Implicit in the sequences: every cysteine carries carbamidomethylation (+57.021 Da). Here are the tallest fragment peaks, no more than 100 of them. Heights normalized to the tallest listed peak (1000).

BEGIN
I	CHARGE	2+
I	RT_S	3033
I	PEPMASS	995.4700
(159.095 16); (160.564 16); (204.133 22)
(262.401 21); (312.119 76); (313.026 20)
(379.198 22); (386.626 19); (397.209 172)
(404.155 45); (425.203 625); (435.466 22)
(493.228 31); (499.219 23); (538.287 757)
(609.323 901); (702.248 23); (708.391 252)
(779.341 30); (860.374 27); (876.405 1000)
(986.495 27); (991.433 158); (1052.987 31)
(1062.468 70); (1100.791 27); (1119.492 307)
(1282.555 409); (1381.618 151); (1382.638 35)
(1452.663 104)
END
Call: [Gln->pyro-Glu]-QAELLAVYGADPGTQDSSGK
How sure: confident
Modifications: cyclisation to pyroglutamate on the N-terminus
Precursor error: -3.7 ppm
Protein match: ARF GTPase-activating protein GIT2 (GIT2, Q14161)
Location: 182-201
Precursor neutral mass: 1988.925 Da
Residues whose order the peaks leave open: Q1-E3, P12-Q15, D16-S18, G19-K20
Fragment matches: 204.133 -> y2, 312.119 -> b3, 397.209 -> a4, 425.203 -> b4, 493.228 -> y5, 538.287 -> b5, 609.323 -> b6, 708.391 -> b7, 876.405 -> y9, 991.433 -> y10, 1062.468 -> y11, 1119.492 -> y12, 1282.555 -> y13, 1381.618 -> y14, 1452.663 -> y15

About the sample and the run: This one is from Homo sapiens. Fragmentation by HCD.